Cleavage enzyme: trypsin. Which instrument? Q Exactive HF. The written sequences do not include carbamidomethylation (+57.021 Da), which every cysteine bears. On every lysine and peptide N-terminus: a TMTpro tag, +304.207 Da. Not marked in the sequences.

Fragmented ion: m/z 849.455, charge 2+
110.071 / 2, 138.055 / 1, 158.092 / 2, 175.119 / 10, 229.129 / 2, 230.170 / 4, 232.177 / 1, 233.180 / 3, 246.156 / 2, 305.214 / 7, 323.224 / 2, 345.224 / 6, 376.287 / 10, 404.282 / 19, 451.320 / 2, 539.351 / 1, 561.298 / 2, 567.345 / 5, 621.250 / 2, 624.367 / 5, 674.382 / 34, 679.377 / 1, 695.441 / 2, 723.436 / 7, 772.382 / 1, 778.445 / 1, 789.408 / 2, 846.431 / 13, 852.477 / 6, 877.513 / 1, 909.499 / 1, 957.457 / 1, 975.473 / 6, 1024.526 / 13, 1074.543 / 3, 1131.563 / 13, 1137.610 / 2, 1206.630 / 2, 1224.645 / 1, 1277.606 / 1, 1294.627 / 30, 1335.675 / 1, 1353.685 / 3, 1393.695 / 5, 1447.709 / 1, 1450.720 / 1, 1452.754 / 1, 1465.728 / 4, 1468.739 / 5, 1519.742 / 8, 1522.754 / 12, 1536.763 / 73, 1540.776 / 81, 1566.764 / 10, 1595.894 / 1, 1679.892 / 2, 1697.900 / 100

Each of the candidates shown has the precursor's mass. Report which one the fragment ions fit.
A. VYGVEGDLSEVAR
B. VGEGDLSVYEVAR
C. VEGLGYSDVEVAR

Choice A, VYGVEGDLSEVAR. Matched b and y ions by option: 22 for A, 8 for B and 8 for C.

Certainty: secure
Matched peaks:
m/z 158.092: y1-NH3
m/z 175.119: y1
m/z 229.129: y2-NH3
m/z 246.156: y2
m/z 305.214: tag ion
m/z 345.224: y3
m/z 376.287: a1
m/z 404.282: b1
m/z 539.351: a2
m/z 561.298: y5
m/z 567.345: b2
m/z 624.367: b3
m/z 674.382: y6
m/z 695.441: a4
m/z 723.436: b4
m/z 772.382: y7-NH3
m/z 789.408: y7
m/z 846.431: y8
m/z 852.477: b5
m/z 909.499: b6
m/z 957.457: y9-H2O
m/z 975.473: y9
m/z 1024.526: b7
m/z 1074.543: y10
m/z 1131.563: y11
m/z 1137.610: b8
m/z 1206.630: b9-H2O
m/z 1224.645: b9
m/z 1277.606: y12-NH3
m/z 1294.627: y12
m/z 1335.675: b10-H2O
m/z 1353.685: b10
m/z 1452.754: b11
m/z 1697.900: precursor